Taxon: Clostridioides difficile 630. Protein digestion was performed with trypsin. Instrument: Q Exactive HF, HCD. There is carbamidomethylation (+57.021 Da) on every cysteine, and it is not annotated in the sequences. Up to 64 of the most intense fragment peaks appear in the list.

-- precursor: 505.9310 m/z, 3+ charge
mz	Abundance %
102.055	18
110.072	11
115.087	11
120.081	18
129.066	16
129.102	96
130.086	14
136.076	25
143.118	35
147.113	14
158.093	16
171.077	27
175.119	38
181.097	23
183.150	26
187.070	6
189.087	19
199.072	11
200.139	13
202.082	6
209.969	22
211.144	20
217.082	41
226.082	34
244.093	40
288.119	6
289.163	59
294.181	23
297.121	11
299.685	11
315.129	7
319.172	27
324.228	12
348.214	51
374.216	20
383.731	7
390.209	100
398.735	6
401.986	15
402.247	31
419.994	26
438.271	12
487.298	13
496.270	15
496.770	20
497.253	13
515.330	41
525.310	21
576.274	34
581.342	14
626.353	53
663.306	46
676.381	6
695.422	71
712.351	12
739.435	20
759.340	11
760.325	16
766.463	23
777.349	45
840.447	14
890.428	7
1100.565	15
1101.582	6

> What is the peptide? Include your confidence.
TN[+0.9840]AKPIINSADAGSR [98%]

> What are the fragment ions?
390.209  y4
626.353  b6
663.306  y7
777.349  y8
217.082  b2
244.093  DAG internal
175.119  y1
576.274  y6
319.172  y3
739.435  b7
189.087  a2
158.093  y1-NH3
760.325  y8-NH3
1100.565  y11
438.271  PIIN internal
324.228  PII internal
759.340  y8-H2O
199.072  b2-H2O
315.129  ADAG internal
890.428  y9
288.119  b3

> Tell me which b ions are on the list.
b2, b3, b6 and b7.

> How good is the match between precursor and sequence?
Against the calculated m/z of 505.9302, the error is +1.5 ppm.

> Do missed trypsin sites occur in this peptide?
Count: 0.

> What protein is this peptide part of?
Bifunctional carbon monoxide dehydrogenase/acetyl-CoA synthase, methyltransferase subunit (CD630_07270, Q189S6), residues 96 to 110.